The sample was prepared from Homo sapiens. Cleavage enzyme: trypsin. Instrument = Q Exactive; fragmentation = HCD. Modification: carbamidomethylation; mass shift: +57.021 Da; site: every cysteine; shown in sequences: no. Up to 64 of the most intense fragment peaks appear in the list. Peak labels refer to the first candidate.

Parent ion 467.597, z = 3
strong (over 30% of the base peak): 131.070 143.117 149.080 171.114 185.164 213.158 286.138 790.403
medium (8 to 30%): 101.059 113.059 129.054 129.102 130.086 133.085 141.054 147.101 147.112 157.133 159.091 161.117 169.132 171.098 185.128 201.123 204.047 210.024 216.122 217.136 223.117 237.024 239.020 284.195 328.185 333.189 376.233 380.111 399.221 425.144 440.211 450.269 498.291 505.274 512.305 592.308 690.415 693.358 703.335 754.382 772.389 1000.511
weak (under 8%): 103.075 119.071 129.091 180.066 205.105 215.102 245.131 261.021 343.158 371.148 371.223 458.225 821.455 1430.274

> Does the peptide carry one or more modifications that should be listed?
No, nothing to report.

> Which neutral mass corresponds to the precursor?
1399.769 Da, found by subtracting 1.00728 from the m/z and multiplying the difference by 3.

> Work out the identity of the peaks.
y(1) 147.112
y(2) 333.189
y(4) 505.274
y(5) 592.308
y(6) 693.358
y(7) 790.403
b(2) 213.158
b(3) 284.195
b(5) 498.291
y(1)-H2O 129.102
y(1)-NH3 130.086
y(7)-H2O 772.389
y(9)-H2O 1000.511
b(7)-H2O 690.415
a(2) 185.164
int AVD 286.138
int VDL 328.185
int LAVD 399.221
int PTSTA 458.225
W immonium 159.091

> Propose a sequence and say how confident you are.
VLAVDLPTSTAWK
How sure: firm, 99%

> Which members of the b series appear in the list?
b2, b3 and b5.

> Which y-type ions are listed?
y1, y2, y4, y5, y6 and y7.

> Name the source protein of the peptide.
Stabilin-2 (STAB2, Q8WWQ8), residues 1821 to 1833.